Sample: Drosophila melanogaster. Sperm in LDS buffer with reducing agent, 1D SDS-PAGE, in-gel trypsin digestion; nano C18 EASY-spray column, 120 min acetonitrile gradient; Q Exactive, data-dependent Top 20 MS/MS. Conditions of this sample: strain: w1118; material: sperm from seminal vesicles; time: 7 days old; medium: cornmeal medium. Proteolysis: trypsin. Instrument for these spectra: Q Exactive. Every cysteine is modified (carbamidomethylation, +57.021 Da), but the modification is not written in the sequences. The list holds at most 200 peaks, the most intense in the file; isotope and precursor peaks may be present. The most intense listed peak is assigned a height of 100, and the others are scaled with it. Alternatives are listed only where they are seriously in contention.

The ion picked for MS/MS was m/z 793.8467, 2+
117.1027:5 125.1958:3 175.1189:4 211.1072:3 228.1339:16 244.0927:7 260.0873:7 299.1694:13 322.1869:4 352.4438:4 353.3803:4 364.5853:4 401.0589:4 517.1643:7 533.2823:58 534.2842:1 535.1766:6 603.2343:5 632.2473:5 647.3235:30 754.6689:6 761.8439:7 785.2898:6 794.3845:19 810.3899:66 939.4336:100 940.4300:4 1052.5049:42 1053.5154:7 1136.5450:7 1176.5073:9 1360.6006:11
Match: SGDQM(ox)IEYNPNFR
Probability correct: 99%
Mods: oxidation on M5; Monoisotopic mass: 1585.6831 Da; Intensity explained: 74%; Cleavages seen: 8 of 12; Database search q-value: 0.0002; Source protein: Dynein, axonemal, heavy chain 3, isoform D (Dnah3, Q9VZ77); Residues: 3407-3419; Organism: Drosophila melanogaster
Identified fragments: {"175.1189": "y1", "322.1869": "y2", "533.2823": "y4", "647.3235": "y5", "810.3899": "y6", "939.4336": "y7", "1052.5049": "y8", "260.0873": "b3", "535.1766": "b5", "517.1643": "b5-H2O", "761.8439": "parent-CH4SO 2+", "244.0927": "int. DQ", "534.2842": "y4 iso1", "940.4300": "y7 iso1", "1053.5154": "y8 iso1"}